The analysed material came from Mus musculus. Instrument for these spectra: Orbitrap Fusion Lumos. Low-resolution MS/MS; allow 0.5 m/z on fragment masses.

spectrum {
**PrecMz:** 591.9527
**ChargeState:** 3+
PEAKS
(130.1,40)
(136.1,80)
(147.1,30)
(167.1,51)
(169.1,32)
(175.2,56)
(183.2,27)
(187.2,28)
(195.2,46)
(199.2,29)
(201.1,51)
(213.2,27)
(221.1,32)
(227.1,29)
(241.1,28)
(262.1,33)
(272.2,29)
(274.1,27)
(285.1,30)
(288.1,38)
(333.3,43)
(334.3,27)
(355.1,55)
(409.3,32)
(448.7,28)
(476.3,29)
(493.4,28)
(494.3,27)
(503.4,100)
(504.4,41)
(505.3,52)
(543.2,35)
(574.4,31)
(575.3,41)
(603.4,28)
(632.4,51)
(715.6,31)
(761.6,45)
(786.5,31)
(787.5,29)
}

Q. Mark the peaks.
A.
m/z 503.4: y5
m/z 175.2: y1
m/z 505.3: b5-H3PO4
m/z 632.4: y6
m/z 761.6: y7
m/z 333.3: y3
m/z 504.4: y5+i
m/z 262.1: y2
m/z 409.3: b3
m/z 786.5: b8-H3PO4
m/z 603.4: b5

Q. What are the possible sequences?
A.
#1 LNT(ph)PPPLAEEEGLASR - almost certain, 99%

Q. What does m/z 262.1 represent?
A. m/z 262.1 is identified as y2, representing the last 2 residues (SR), charge 1+.

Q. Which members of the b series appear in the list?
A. b3 and b5.

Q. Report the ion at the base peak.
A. m/z 503.4 is assigned as y5, that is, the last 5 residues (GLASR), charge 1+.